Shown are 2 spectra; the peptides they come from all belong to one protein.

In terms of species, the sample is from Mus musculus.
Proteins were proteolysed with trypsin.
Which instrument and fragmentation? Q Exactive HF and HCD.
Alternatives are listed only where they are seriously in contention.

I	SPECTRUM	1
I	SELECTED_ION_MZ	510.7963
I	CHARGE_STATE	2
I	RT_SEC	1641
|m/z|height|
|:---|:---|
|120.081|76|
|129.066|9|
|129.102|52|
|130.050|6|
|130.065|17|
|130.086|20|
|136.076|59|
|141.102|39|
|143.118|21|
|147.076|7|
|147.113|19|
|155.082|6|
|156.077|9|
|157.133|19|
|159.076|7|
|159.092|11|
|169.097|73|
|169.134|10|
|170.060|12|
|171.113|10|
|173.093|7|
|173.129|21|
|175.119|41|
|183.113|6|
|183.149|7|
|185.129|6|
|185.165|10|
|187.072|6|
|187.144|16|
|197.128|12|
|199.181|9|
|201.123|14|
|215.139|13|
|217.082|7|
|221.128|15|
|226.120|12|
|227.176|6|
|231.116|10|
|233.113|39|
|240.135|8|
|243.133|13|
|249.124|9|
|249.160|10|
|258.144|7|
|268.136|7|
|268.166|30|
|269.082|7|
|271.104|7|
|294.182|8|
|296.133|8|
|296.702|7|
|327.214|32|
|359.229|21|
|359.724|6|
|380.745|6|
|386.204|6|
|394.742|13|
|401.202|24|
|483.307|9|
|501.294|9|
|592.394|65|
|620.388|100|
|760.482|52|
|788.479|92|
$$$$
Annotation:
a2	143.118
b2	171.113
y2	233.113
int. VPA	268.166
int. PPV	294.182
b3	327.214
b8++	394.742
y4	401.202
a6	592.394
b6	620.388
a8	760.482
b8	788.479
Best candidate: AVRPPVPAVD, firm

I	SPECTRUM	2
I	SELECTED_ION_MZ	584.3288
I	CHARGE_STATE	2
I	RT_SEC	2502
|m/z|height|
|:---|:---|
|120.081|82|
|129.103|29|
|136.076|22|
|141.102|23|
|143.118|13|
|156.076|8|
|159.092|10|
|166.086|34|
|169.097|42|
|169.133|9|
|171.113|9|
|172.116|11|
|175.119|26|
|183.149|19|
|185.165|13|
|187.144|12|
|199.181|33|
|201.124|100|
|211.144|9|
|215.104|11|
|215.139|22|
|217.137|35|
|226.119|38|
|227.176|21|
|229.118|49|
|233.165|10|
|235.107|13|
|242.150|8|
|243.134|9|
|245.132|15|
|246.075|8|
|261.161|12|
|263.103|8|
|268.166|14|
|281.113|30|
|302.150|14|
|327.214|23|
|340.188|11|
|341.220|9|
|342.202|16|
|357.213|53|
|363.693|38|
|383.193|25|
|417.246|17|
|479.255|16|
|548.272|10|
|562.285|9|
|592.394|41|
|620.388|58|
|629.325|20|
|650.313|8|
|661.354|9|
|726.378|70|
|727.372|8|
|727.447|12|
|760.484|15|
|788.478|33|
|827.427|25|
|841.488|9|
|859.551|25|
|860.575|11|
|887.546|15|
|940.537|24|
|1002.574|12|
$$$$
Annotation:
F immonium	120.081
a2	143.118
y1	166.086
b2	171.113
b5++	261.161
y2-H2O	263.103
int. VPA	268.166
y2	281.113
b3	327.214
int. PAVD	383.193
y5	548.272
a6	592.394
b6	620.388
y6-H2O	629.325
y7-H2O	726.378
a8	760.484
b8	788.478
a9	859.551
b9	887.546
b10	1002.574
Best candidate: AVRPPVPAVDF, firm

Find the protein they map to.
Proline dehydrogenase 1, mitochondrial (Prodh, Q9WU79).

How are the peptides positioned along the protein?
AVRPPVPAVD (44-53), AVRPPVPAVDF (44-54).

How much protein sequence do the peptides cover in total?
Out of 599 residues, 11; that is 2%.